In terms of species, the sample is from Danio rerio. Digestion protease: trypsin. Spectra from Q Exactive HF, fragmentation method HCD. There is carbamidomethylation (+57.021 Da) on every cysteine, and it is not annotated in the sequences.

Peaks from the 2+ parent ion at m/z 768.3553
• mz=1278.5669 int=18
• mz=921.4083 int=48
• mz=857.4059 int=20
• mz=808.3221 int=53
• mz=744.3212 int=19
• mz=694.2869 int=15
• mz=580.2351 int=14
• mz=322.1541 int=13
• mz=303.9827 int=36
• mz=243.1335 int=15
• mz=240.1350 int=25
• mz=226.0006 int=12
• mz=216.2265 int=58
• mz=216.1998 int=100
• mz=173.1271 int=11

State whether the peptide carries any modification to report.
Yes, modified as follows: oxidation on M12.

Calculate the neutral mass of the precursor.
Subtract 1.00728 from the m/z and multiply the result by 2: 1534.696 Da.

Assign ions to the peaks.
322.1541 = y2, 580.2351 = y4, 694.2869 = y5, 808.3221 = y6, 921.4083 = y7, 1278.5669 = y10, 744.3212 = y6-CH4SO, 857.4059 = y7-CH4SO, 240.1350 = b3-H2O, 243.1335 = int. LE

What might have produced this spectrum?
GSLEDLLNNEEM[Oxidation]R
Match confidence: 99%
Next best: -